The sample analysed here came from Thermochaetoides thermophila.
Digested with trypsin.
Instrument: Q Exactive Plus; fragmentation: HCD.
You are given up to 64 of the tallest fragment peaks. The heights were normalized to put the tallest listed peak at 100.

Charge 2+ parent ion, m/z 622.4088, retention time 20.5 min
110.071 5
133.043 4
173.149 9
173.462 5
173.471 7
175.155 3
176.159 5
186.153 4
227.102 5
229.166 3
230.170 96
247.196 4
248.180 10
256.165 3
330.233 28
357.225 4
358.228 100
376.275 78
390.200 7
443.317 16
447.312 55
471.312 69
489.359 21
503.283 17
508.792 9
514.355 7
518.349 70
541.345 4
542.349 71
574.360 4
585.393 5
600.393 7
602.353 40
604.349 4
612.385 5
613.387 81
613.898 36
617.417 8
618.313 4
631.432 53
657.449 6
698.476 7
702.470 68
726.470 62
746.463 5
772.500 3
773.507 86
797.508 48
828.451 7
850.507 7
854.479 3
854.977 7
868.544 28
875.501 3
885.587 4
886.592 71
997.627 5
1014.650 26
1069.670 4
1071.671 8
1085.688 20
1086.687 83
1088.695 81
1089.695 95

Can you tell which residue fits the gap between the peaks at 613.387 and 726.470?
The interval measures 113.083 and matches leucine or isoleucine (L/I), residue mass 113.084.

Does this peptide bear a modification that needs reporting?
Yes. Present: a TMT 6/10/11-plex tag on the N-terminus and a TMT 6/10/11-plex tag on K8.

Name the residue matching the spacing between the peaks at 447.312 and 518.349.
Gap 71.037: alanine (A), residue mass 71.037.

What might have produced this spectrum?
1) [+229.1629]-QLAALAAK[+229.1629] | almost certain, 99%

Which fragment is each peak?
- y1, 376.275
- y2, 447.312
- y3, 518.349
- y4, 631.432
- y5, 702.470
- y6, 773.507
- y7, 886.592
- b1, 358.228
- b2, 471.312
- b3, 542.349
- b4, 613.387
- b5, 726.470
- b6, 797.508
- b7, 868.544
- a1, 330.233
- a2, 443.317
- a3, 514.355
- a4, 585.393
- a5, 698.476
- prec-NH3 2+, 613.898
- int LAA, 256.165
- whole tag, 230.170

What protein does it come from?
Triosephosphate isomerase (CTHT_0025650, G0S613, Chaetomium thermophilum), residues 146 to 153.

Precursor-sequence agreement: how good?
Calculation gives m/z 622.4106, hence an error of -2.8 ppm.

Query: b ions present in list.
b1, b2, b3, b4, b5, b6 and b7.